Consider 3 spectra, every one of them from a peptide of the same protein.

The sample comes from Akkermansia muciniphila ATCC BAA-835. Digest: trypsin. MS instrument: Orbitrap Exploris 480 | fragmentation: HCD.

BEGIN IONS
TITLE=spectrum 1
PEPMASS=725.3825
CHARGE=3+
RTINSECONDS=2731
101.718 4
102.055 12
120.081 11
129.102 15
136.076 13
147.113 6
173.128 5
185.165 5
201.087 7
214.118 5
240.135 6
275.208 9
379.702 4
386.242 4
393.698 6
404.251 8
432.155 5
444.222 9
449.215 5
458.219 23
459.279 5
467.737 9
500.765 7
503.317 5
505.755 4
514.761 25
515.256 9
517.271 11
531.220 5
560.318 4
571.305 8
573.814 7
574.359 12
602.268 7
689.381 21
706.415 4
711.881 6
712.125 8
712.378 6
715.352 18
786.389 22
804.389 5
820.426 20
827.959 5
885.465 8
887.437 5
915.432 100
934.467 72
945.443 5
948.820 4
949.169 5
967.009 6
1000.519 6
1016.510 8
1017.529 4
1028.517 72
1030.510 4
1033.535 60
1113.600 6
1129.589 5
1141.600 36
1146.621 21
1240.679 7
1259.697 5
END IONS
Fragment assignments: y1+ +K at 147.113; y2+ +K at 275.208; y3+ +E at 404.251; y4+ +V at 503.317; y5+ +A at 574.359; y6+ +D at 689.381; y7+ +M at 820.426; y8+ +N at 934.467; y8++ at 467.737; y9+ +V at 1033.535; y9++ at 517.271; y10+ +L at 1146.621; y10++ at 573.814; y11+ +L at 1259.697; b5+ at 602.268; b6+ +I at 715.352; b7+ +A at 786.389; b7++ at 393.698; b8+ +E at 915.432; b8++ at 458.219; b9+ +L at 1028.517; b9++ at 514.761; b10+ +L at 1141.600; b10++ at 571.305; b11+ +V at 1240.679; y1-H2O+ at 129.102; y3-H2O+ at 386.242; y9-NH3+ at 1016.510; y10-NH3+ at 1129.589; b8-H2O++ at 449.215; b9-H2O++ at 505.755; a8+ at 887.437; a9+ at 1000.519; a10+ at 1113.600; internal AE at 201.087; internal VN at 214.118; internal NMDA at 432.155; Imm-E at 102.055
Peptide matches:
#1 GRWDSIAELLVNMDAVEKK | almost certain

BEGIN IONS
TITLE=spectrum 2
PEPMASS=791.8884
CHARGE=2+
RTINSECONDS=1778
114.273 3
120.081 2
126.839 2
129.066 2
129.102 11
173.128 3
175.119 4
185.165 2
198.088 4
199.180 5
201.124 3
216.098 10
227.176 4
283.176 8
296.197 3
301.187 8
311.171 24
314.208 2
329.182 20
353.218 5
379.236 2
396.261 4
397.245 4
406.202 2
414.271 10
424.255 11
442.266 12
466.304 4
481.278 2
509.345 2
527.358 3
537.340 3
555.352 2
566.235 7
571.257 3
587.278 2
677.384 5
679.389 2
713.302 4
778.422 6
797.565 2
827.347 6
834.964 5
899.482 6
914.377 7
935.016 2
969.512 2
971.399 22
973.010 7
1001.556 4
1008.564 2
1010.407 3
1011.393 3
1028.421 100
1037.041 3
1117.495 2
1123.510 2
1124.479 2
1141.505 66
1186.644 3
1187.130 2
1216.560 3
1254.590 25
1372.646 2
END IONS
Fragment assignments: y1+ +R at 175.119; y4+ +GSS at 406.202; y6+ +GC at 566.235; y7+ +F at 713.302; y8+ +N at 827.347; y9+ +S at 914.377; y10+ +G at 971.399; y11+ +G at 1028.421; y12+ +L at 1141.505; y12++ at 571.257; y13+ +I at 1254.590; b2+ +GA at 129.066; b3+ +S at 216.098; b4+ +I at 329.182; b5+ +I at 442.266; b6+ +L at 555.352; y11-H2O+ at 1010.407; y11-NH3+ at 1011.393; y12-NH3+ at 1124.479; b3-H2O+ at 198.088; b4-H2O+ at 311.171; b5-H2O+ at 424.255; b6-H2O+ at 537.340; a4+ at 301.187; a5+ at 414.271; a6+ at 527.358; internal SI-CO at 173.128; internal II-CO at 199.180; internal SI at 201.124; internal II at 227.176; internal SII-H2O at 296.197; internal SII at 314.208; Imm-F at 120.081
Peptide matches:
#1 GASIILGGSNFGCGSSR | almost certain

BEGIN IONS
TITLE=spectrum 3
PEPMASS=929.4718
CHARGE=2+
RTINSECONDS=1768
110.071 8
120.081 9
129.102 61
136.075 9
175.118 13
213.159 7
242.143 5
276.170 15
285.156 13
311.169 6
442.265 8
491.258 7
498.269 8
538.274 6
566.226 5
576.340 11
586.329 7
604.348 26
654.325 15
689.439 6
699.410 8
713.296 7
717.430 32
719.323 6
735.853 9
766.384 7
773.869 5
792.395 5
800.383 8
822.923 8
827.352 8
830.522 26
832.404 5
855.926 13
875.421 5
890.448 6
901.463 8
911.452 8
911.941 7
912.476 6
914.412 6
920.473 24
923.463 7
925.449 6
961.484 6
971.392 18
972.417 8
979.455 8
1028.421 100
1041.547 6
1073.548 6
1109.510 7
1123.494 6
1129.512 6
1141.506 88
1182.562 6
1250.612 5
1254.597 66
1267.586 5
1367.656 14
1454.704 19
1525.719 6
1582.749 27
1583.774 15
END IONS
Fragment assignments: y1+ +R at 175.118; y6+ at 566.226; y7+ +F at 713.296; y8+ +N at 827.352; y10+ +GS at 971.392; y11+ +G at 1028.421; y12+ +L at 1141.506; y13+ +I at 1254.597; y14+ +I at 1367.656; y15+ +S at 1454.704; y16+ +A at 1525.719; y17+ +G at 1582.749; y18++ +K at 855.926; b2+ +FK at 276.170; b5+ +GAS at 491.258; b6+ +I at 604.348; b7+ +I at 717.430; b8+ +L at 830.522; y12-H2O+ at 1123.494; b6-H2O+ at 586.329; b7-H2O+ at 699.410; precursor-H2O++ at 920.473; Imm-F at 120.081
Peptide matches:
#1 FKGASIILGGSNFGCGSSR | almost certain

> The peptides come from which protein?
3-isopropylmalate dehydratase (Amuc_0667, B2UPW9).

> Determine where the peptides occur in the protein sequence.
FKGASIILGGSNFGCGSSR (66-84), GASIILGGSNFGCGSSR (68-84), GRWDSIAELLVNMDAVEKK (173-191).

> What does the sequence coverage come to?
The protein has 202 residues and they cover 38 of them (19%).